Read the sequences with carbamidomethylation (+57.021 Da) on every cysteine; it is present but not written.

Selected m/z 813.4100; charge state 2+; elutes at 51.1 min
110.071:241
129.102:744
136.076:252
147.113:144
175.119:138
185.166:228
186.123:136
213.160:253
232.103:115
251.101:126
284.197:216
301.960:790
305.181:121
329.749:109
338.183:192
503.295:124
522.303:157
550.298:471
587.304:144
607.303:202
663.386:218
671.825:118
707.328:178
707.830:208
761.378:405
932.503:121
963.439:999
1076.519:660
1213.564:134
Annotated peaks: 110.07: Imm-H; 175.12: y_1; 185.17: a_2; 213.16: b_2; 284.20: b_3; 338.18: int. HLS; 503.30: y_5; 522.30: a_5; 550.30: b_5; 663.39: b_6; 707.33: y_13++; 707.83: y_13++ iso1; 761.38: y_7; 963.44: y_9; 1076.52: y_10
First choice: VIAEHLSDEEASGIR
Estimated confidence: almost certain, 99%
Could also be: none
PTMs: none | Elemental formula: C68H112N20O26 | Calculated monoisotopic mass: 1624.8057 Da | Precursor error: -0.1 ppm | Explained intensity: 59% | Bonds covered: 7 of 14 | Measured neutral mass: 1624.805 Da

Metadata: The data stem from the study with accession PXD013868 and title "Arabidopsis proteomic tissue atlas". The sample comes from Arabidopsis thaliana. Proteolysis was carried out with trypsin. Spectra were recorded on Q Exactive HF using HCD fragmentation.